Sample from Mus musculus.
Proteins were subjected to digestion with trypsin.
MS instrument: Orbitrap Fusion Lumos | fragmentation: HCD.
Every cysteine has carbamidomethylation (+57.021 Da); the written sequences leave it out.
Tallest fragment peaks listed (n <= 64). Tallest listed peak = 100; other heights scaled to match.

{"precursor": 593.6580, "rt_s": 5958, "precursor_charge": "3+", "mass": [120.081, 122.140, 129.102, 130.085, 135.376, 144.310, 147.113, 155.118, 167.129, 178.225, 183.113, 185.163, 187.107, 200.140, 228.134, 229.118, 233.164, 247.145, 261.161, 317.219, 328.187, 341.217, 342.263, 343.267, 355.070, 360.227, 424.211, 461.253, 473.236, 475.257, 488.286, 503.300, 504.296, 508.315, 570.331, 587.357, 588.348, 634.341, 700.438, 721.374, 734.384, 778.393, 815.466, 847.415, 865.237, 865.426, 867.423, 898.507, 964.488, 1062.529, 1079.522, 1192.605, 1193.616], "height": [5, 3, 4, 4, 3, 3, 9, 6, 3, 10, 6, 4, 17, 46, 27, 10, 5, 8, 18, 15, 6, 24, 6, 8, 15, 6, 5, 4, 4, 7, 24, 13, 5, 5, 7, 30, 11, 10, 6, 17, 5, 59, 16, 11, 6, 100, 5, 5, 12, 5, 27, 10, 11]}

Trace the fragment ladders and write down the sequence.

The precursor has m/z 593.6580 and charge 3+, which gives a neutral mass of 1777.952 Da.

y ladder (C-terminus first), start = water + proton (19.018):
y1 147.113: +128.095 = K
y3 317.219: +170.106 = possibly A + V, or G + L/I
y4 503.300: +186.081 = W
y5 634.341: +131.041 = M
y6 721.374: +87.033 = S
y7 778.393: +57.019 = G
y8 865.426: +87.033 = S
y9 964.488: +99.062 = V
y10 1079.522: +115.034 = D
y11 1192.605: +113.083 = L/I
How far from the last y ion to MH+? 586.35 = a gap of unknown composition

b ions read from the N-terminal end; the starting point is a proton (1.007):
b2 228.134: +227.127 = possibly A + R, or L/I + N, or Q + V
b3 341.217: +113.083 = L/I
b4 488.286: +147.069 = F
b5 587.357: +99.071 = V
b6 700.438: +113.081 = L/I
b7 815.466: +115.028 = D

Partial sequence: (227.127 Da)LFVLDVSGSMW(170.106 Da)K. Read L as L or I.

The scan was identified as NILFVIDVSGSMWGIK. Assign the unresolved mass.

Gap 227.127 -> NI (227.127)
Gap 170.106 -> GI (170.106)
The whole peptide comes to 1777.944 Da, against 1777.952 measured.

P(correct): 0.99
Ions assigned: 865.43 y8 | 778.39 y7 | 200.14 a2 | 587.36 b5 | 228.13 b2 | 1079.52 y10 | 488.29 b4 | 341.22 b3 | 261.16 internal LF | 187.11 internal VS | 721.37 y6 | 815.47 b7 | 317.22 y3 | 503.30 y4 | 964.49 y9 | 847.42 y8-18 | 1193.62 y11 13C | 229.12 internal ID | 1192.61 y11 | 634.34 y5 | 147.11 y1 | 247.15 internal FV | 475.26 internal FVID | 570.33 b5-17 | 700.44 b6 | 328.19 internal VID | 360.23 internal LFV | 424.21 y8-18^2+ | 233.16 internal LF-28 | 120.08 imm(F) | 129.10 y1-18 | 130.09 y1-17